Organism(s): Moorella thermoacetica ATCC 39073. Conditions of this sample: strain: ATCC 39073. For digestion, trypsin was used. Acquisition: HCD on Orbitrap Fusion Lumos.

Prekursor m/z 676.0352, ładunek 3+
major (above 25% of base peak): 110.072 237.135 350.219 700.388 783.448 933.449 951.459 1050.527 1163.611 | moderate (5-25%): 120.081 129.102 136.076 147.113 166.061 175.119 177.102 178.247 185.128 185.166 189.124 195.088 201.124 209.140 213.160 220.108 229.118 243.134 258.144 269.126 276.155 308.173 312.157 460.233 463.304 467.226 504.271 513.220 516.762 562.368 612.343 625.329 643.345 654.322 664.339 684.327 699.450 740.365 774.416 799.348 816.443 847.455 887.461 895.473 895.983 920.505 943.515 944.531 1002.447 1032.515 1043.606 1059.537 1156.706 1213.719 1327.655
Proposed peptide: VHLIVHPGNPDFPVDIEK - strong, 90%
Elemental formula: C94H144N24O26
Theoretical neutral mass: 2025.0684 Da
Mass error: +7.6 ppm
Backbone bonds with an ion: 11 of 17
Neutral mass: 2025.084 Da
Residues the ladder does not order: V1-H2, P7-N9, P10-D11, P13-V14, D15-I16
Explained peaks: immonium H 110.072, immonium F 120.081, y1-H2O 129.102, y1 147.113, a2 209.140, b2 237.135, y2-H2O 258.144, internal PGN 269.126, y2 276.155, internal PVD 312.157, b3 350.219, b4 463.304, y4 504.271, b5 562.368, y6 700.388, y7 847.455, y16²⁺ 895.473, y9 1059.537, y12 1327.655